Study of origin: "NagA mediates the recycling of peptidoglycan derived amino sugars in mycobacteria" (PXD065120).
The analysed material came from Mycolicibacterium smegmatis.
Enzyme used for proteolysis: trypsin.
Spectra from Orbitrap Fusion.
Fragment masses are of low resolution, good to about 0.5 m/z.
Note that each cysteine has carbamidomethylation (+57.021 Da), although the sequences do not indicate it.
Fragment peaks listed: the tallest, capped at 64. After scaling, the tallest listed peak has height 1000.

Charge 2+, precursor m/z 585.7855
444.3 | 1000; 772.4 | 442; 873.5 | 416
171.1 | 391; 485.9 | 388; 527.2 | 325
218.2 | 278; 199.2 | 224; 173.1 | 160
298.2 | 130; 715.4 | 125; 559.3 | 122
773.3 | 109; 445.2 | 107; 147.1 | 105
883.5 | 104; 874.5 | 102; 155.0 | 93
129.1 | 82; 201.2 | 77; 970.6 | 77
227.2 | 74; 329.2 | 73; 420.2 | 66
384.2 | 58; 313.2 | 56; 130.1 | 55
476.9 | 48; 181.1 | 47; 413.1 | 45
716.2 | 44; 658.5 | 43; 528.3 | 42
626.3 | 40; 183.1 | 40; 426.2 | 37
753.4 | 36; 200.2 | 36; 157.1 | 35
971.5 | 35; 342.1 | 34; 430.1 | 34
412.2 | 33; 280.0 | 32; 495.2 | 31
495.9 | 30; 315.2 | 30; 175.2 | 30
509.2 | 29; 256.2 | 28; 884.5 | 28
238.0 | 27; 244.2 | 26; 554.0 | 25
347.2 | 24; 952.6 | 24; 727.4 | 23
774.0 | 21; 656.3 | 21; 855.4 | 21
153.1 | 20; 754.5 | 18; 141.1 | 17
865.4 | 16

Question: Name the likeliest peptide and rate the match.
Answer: EAPTGGVDPEAK (secure)

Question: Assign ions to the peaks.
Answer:
y1-H2O	129.1
y1	147.1
a2	173.1
b2-H2O	183.1
y2	218.2
b3	298.2
y3-H2O	329.2
y3	347.2
y4-H2O	426.2
y4	444.3
y4 M+1	445.2
y10²⁺	485.9
b6-H2O	495.2
y5	559.3
y6	658.5
y7	715.4
y7 M+1	716.2
b8	727.4
y8	772.4
y8 M+1	773.3
y9-H2O	855.4
y9	873.5
y9 M+1	874.5
y10-H2O	952.6
y10	970.6
y10 M+1	971.5